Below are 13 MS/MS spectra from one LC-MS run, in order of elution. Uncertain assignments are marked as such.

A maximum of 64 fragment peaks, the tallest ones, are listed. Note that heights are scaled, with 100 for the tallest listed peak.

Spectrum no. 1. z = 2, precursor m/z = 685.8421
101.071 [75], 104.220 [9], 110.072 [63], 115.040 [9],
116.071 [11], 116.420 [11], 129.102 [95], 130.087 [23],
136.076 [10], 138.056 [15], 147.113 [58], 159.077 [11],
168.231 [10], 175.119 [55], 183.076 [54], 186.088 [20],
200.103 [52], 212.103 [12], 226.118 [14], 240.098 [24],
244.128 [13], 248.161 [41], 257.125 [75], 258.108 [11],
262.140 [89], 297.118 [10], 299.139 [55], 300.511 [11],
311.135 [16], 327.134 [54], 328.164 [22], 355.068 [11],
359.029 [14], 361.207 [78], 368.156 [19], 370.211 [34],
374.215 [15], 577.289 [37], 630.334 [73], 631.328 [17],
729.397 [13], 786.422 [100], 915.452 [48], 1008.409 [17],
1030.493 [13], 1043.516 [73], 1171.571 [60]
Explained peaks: {"175.119": "y1", "374.215": "y3", "630.334": "y6", "729.397": "y7", "786.422": "y8", "915.452": "y9", "1043.516": "y11", "1171.571": "y12", "200.103": "b2", "328.164": "b3", "577.289": "y12-18^2", "183.076": "b2-17", "311.135": "b3-17", "368.156": "b4-17", "240.098": "internal GAE-18", "257.125": "internal QGA", "258.108": "internal GAE", "101.071": "immonium Q"}
Putative IDs:
#1 AQQGAEGVGQAAQR	very strong
Mass error: -0.1 ppm

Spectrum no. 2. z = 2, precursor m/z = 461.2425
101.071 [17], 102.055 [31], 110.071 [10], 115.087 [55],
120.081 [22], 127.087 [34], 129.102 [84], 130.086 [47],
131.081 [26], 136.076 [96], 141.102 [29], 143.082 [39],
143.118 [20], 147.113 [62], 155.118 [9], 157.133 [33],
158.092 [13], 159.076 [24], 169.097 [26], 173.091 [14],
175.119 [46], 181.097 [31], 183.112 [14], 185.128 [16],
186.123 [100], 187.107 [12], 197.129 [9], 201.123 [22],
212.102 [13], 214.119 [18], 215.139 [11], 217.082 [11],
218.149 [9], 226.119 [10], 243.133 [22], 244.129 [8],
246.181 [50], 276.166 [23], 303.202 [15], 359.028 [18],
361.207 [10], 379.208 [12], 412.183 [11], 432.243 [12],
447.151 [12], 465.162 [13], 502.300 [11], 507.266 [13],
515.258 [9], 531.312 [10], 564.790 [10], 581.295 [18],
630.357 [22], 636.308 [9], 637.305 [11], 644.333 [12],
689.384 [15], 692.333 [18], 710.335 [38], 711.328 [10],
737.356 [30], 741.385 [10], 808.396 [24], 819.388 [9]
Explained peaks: {"175.119": "y1", "379.208": "y3", "507.266": "y4", "636.308": "y5", "737.356": "y6", "808.396": "y7", "185.128": "b2", "158.092": "y1-17", "157.133": "a2", "101.071": "immonium Q", "102.055": "immonium E", "120.081": "immonium F"}
Putative IDs:
#1 IATEQGFR	strong
Mass error: -1.2 ppm

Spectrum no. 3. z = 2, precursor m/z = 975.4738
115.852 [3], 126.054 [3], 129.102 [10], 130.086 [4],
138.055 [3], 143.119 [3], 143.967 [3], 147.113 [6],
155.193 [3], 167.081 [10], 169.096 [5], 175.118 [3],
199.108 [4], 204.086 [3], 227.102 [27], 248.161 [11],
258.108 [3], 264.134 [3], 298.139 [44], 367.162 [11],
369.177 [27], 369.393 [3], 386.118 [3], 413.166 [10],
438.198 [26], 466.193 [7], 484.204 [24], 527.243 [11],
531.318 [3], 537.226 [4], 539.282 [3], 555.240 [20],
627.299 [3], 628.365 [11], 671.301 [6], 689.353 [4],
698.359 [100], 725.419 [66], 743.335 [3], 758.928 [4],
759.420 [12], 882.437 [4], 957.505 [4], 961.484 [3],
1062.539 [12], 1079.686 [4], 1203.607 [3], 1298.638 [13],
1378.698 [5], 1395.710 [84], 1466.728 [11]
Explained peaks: {"147.113": "y1", "248.161": "y2", "531.318": "y5", "628.365": "y6", "725.419": "y7", "1395.710": "y14", "698.359": "y14^2", "882.437": "y18^2", "413.166": "b4", "484.204": "b5", "555.240": "b6", "129.102": "y1-18", "130.086": "y1-17", "689.353": "y14-18^2", "466.193": "b5-18", "537.226": "b6-18", "527.243": "a6", "169.096": "internal AP", "199.108": "internal TP", "227.102": "internal PE", "298.139": "internal APE", "369.177": "internal APEA"}
Putative IDs:
#1 DAPEAAPPSSSNTPPPSVTK	very strong
Mass error: -2.4 ppm

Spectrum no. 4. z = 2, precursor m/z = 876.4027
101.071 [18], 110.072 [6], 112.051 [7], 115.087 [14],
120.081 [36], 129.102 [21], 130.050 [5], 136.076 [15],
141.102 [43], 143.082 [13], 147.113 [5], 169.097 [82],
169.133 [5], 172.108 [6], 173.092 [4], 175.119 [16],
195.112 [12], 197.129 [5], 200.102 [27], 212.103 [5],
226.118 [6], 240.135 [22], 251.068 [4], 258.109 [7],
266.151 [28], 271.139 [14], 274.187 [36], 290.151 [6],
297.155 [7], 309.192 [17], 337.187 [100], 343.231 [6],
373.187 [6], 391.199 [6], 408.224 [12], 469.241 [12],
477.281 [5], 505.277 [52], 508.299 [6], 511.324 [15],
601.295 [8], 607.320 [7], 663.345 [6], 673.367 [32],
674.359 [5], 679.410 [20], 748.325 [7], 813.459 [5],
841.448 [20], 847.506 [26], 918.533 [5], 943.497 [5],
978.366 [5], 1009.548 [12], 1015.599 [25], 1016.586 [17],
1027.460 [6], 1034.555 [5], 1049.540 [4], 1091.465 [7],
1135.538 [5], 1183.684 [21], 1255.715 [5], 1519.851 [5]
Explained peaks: {"175.119": "y1", "274.187": "y2", "601.295": "y5", "748.325": "y6", "1091.465": "y9", "143.082": "b2", "290.151": "b3", "391.199": "b4", "373.187": "b4-18", "115.087": "a2", "101.071": "immonium Q", "120.081": "immonium F"}
Putative IDs:
#1 AAFTAAQLDDM[Oxidation]PDDVR	strong
Mass error: +4.4 ppm

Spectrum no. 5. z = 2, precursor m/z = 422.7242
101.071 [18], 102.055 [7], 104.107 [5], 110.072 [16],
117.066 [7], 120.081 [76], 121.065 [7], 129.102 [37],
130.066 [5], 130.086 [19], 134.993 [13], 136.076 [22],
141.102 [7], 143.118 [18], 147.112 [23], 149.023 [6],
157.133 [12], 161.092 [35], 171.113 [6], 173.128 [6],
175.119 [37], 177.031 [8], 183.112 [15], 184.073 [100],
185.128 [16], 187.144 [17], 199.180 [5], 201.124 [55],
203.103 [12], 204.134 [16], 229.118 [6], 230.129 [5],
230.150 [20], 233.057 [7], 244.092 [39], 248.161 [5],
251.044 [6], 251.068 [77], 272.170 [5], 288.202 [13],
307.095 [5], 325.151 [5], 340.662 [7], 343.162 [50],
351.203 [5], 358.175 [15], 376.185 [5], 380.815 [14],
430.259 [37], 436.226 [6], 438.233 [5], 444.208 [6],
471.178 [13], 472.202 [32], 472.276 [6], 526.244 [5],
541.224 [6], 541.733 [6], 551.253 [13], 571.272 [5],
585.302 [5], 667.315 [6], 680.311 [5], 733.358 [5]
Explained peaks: -
Putative IDs: not identified

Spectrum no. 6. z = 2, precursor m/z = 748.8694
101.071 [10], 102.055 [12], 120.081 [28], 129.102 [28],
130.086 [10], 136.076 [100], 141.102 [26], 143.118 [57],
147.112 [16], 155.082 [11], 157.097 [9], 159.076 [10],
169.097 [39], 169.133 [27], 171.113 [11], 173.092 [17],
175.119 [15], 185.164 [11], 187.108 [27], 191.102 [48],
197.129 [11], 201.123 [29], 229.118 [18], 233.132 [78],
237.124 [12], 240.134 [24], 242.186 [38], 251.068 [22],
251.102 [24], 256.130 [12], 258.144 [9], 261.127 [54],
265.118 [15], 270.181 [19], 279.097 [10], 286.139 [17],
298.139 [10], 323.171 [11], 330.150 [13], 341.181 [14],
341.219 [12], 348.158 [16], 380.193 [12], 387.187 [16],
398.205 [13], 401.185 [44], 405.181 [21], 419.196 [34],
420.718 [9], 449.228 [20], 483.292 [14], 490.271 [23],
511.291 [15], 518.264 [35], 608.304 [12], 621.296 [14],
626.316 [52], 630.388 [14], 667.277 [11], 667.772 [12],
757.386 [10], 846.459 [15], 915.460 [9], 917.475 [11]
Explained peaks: {"191.102": "y2", "261.127": "b2", "348.158": "b3", "419.196": "b4", "518.264": "b5", "757.386": "b8", "915.460": "b10", "173.092": "y2-18", "197.129": "b2-64", "330.150": "b3-18", "401.185": "b4-18", "233.132": "a2", "490.271": "a5", "240.134": "internal PAA", "258.144": "internal SAV", "286.139": "internal GID", "341.181": "internal PAAT", "387.187": "internal TGID", "398.205": "internal PAATG", "511.291": "internal PAATGI", "136.076": "immonium Y"}
Putative IDs:
#1 M[Oxidation]ISAVPAATGIDYTA	strong
Mass error: +0.9 ppm

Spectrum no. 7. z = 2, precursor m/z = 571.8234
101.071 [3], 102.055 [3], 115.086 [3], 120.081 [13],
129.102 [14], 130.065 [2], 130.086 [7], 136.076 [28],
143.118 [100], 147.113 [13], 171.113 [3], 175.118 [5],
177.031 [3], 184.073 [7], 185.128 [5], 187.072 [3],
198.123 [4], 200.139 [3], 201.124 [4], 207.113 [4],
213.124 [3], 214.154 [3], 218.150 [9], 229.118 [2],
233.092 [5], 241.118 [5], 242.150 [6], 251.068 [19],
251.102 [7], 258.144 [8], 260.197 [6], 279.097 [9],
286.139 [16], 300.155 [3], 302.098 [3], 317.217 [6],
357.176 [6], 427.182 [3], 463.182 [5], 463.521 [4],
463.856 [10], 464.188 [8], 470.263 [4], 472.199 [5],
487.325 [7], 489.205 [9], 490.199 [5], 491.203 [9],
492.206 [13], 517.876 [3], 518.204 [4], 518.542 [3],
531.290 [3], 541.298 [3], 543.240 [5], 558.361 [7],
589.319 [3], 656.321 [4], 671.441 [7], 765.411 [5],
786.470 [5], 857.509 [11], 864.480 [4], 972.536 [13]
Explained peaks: -
Putative IDs: not identified

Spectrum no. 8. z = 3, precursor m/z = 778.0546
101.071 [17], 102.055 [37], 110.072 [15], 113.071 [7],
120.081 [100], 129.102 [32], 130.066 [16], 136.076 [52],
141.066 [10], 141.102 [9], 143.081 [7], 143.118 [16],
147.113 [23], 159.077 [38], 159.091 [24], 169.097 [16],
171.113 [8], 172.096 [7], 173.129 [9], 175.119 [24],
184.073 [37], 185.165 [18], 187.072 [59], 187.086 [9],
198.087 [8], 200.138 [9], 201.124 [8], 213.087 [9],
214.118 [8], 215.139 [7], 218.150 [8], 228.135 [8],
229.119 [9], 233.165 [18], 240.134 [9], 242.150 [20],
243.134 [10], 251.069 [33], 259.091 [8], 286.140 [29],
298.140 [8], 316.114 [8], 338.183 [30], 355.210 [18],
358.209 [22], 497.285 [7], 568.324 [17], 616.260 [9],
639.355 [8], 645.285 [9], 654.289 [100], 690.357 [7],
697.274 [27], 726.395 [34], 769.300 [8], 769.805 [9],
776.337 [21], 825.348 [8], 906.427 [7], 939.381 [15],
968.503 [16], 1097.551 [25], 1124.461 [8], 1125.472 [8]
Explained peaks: {"175.119": "y1", "338.183": "y2", "825.348": "y7", "1124.461": "y10", "187.072": "b2", "286.140": "b3", "159.077": "a2", "101.071": "immonium Q", "102.055": "immonium E", "136.076": "immonium Y", "1125.472": "y10 M+1"}
Putative IDs:
#1 GEVLELVIQNLNANSNNGDYR	moderate

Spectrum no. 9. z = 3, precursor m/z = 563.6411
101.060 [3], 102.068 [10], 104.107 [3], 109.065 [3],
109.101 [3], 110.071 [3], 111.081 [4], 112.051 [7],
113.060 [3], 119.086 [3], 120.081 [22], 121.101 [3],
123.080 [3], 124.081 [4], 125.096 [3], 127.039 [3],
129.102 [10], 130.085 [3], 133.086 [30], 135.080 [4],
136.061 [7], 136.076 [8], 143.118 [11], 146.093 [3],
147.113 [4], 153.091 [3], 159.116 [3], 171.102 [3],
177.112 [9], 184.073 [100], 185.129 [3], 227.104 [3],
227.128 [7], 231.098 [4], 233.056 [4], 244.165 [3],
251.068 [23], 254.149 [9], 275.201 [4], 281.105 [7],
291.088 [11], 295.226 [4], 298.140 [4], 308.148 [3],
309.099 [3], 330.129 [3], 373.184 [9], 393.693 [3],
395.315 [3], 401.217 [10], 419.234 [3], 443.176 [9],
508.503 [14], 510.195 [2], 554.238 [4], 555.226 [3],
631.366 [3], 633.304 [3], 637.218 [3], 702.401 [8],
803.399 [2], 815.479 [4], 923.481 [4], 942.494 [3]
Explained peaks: -
Putative IDs: none found

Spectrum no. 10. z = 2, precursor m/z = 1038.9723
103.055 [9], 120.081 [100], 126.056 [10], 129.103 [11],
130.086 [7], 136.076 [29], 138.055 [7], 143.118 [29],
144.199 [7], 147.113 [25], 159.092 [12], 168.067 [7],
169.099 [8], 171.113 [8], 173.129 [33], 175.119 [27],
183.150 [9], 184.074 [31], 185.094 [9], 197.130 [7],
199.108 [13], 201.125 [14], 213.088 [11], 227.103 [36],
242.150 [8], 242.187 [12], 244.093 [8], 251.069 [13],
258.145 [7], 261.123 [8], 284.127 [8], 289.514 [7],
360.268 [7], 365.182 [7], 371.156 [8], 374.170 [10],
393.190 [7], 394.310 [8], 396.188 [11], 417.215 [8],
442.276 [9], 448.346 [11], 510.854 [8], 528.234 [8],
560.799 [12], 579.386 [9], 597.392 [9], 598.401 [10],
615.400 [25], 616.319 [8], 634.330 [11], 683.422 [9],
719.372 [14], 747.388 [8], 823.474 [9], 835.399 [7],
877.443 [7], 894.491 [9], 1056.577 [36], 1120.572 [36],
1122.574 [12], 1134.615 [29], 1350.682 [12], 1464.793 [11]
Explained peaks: -
Putative IDs: unassigned

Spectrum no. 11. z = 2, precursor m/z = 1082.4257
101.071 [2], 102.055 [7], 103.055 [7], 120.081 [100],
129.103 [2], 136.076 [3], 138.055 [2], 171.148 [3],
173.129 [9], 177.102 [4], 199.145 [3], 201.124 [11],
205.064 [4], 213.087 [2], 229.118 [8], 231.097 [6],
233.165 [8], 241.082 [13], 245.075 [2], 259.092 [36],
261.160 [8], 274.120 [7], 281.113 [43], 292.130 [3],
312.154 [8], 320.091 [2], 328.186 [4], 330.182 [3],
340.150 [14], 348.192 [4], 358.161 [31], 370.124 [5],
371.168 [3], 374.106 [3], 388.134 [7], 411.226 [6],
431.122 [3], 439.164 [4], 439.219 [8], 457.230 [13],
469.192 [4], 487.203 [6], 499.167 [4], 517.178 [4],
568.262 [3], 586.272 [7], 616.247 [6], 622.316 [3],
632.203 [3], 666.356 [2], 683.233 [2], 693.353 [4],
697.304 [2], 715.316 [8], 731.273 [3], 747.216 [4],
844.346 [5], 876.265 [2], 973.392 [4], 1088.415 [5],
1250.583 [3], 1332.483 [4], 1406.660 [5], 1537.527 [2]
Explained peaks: {"281.113": "y2", "259.092": "b2", "358.161": "b3", "457.230": "b4", "586.272": "b5", "715.316": "b6", "844.346": "b7", "973.392": "b8", "1088.415": "b9", "1332.483": "b11", "241.082": "b2-18", "340.150": "b3-18", "439.219": "b4-18", "568.262": "b5-18", "697.304": "b6-18", "102.055": "a1", "231.097": "a2", "171.148": "internal VV-28", "173.129": "internal SL-28", "199.145": "internal VV", "201.124": "internal SL", "205.064": "internal M[Oxidation]G", "229.118": "internal EV", "233.165": "internal LF-28", "245.075": "internal ED", "261.160": "internal LF", "274.120": "internal GFS-18", "292.130": "internal GFS", "320.091": "internal DM[Oxidation]G", "328.186": "internal EVV", "330.182": "internal FSL-18", "348.192": "internal FSL", "370.124": "internal EEE-18", "388.134": "internal EEE", "439.164": "internal M[Oxidation]GFS", "487.203": "internal VEEE", "517.178": "internal EEEE", "120.081": "immonium F"}
Putative IDs:
#1 EEVVEEEEDEDM[Oxidation]GFSLFD	very strong
Mass error: +0.3 ppm

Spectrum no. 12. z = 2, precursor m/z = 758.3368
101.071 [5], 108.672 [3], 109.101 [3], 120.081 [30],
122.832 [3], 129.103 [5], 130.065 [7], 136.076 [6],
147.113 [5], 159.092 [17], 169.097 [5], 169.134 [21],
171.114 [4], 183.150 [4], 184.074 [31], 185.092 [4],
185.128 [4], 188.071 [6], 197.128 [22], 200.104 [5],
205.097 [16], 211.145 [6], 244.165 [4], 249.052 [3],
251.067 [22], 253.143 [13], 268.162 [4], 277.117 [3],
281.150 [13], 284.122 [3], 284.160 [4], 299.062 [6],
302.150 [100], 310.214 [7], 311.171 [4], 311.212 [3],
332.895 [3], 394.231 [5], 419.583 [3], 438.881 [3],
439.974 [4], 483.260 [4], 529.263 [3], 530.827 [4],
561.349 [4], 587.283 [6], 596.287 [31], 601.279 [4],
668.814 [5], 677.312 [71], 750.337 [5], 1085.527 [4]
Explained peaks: -
Putative IDs: none found

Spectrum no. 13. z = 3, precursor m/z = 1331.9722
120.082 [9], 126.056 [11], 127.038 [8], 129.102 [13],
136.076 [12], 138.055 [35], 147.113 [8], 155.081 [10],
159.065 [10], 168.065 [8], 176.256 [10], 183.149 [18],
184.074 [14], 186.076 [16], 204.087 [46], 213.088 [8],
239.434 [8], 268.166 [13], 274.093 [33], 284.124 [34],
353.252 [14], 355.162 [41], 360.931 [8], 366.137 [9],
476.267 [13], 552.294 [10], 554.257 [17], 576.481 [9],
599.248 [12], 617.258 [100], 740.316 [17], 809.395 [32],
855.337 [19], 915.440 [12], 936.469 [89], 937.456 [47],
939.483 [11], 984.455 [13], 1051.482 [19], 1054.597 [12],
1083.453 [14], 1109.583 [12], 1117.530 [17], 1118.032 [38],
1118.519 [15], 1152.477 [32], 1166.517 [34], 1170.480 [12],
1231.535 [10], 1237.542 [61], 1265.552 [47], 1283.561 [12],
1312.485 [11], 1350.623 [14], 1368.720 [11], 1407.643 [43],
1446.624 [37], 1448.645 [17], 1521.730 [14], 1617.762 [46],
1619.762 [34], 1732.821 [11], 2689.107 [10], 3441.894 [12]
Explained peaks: -
Putative IDs: not identified

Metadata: Source organism: Chlorella vulgaris. The study compares protein extraction from the green alga Chlorella vulgaris by classical microwave treatment and by a self-developed spark discharge (plasma), and looks at protein modifications to judge which method is gentler. Proteins were recovered from the supernatant and the pellet, processed either directly after treatment or after 2 h incubation on ice. Sample conditions: material: whole cells; treatment: spark discharge; extract: pellet; time: directly processed. Enzymatic digestion was performed using trypsin. Acquisition details: instrument Q Exactive, fragmentation HCD.